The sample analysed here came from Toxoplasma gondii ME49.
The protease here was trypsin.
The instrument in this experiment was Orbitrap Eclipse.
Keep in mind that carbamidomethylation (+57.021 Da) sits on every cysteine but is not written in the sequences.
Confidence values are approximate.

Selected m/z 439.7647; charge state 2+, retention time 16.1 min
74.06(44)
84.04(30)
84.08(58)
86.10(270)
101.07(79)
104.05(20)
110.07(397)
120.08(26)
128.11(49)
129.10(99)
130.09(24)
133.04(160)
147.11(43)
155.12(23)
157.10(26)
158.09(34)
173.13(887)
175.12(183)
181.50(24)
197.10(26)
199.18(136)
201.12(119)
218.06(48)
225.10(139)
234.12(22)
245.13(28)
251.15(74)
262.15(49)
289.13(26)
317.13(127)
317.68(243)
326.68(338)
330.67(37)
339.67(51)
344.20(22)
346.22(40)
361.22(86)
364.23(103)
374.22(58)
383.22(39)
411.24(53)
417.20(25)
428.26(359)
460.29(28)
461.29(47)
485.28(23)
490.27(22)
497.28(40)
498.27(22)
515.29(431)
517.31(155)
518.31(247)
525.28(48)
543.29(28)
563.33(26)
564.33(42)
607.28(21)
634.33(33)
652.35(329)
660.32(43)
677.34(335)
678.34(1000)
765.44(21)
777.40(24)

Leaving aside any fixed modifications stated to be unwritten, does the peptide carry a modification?
None.

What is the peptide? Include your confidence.
LLHSPGVR [near certain, 99%]

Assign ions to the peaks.
515.29 is y5 | 110.07 is H immonium | 428.26 is y4 | 326.68 is y6^2 | 652.35 is y6 | 86.10 is L/I immonium | 317.68 is y6-H2O^2 | 175.12 is y1 | 225.10 is int. HS | 199.18 is a2 | 364.23 is b3 | 129.10 is int. GV-CO | 251.15 is int. LH | 374.22 is y7-H2O^2 | 411.24 is y4-NH3 | 346.22 is b3-H2O | 497.28 is y5-H2O | 383.22 is y7^2 | 158.09 is y1-NH3 | 157.10 is int. GV | 197.10 is int. HS-CO | 498.27 is y5-NH3 | 765.44 is y7

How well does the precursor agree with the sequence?
Calculation gives m/z 439.7640, hence an error of +1.7 ppm.

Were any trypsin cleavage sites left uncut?
There are none.

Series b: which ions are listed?
b3.

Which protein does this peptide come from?
DEAD/DEAH box RNA helicase family protein (TGME49_219200, S8EN05), residues 286 to 293.